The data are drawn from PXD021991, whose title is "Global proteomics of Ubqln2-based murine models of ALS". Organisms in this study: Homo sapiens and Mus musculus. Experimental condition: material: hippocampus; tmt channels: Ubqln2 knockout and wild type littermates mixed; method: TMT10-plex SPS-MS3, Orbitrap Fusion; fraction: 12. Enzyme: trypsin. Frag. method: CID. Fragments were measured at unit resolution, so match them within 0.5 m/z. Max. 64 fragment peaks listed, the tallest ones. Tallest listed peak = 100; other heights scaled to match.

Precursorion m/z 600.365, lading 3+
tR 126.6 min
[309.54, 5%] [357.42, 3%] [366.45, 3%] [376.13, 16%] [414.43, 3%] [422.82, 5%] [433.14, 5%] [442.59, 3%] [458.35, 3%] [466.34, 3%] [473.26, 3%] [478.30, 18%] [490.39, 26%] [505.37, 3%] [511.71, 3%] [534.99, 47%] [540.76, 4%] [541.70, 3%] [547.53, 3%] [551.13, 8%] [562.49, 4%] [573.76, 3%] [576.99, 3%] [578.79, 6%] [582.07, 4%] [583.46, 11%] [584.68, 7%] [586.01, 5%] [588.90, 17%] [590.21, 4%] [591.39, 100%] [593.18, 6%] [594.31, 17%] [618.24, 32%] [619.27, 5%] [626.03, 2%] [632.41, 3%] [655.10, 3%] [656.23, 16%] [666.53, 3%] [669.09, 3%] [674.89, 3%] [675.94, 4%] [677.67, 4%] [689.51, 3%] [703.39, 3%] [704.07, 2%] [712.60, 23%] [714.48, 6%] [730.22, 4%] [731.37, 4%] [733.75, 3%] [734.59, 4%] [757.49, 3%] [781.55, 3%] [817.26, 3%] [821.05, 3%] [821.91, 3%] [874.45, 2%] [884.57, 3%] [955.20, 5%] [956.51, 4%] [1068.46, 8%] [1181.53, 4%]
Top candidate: (tmt)-IEQNGLALIQNK(tmt)
Probability correct: 0.99
Modified residues: a TMT 6/10/11-plex tag on the N-terminus and a TMT 6/10/11-plex tag on K12
Monoisotopic mass: 1798.0718 Da
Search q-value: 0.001
Order not shown by the fragments: I1-L6
Explained peaks:
m/z 376.13: y1
m/z 442.59: b6(2+)
m/z 458.35: y6(2+)
m/z 478.30: b7(2+)
m/z 490.39: y2
m/z 534.99: b8(2+)
m/z 591.39: b9(2+)
m/z 594.31: precursor-18(3+)
m/z 618.24: y3
m/z 619.27: y3 M+1
m/z 656.23: y10-17(2+)
m/z 712.60: b11(2+)
m/z 731.37: y4
m/z 1068.46: b8
m/z 1181.53: b9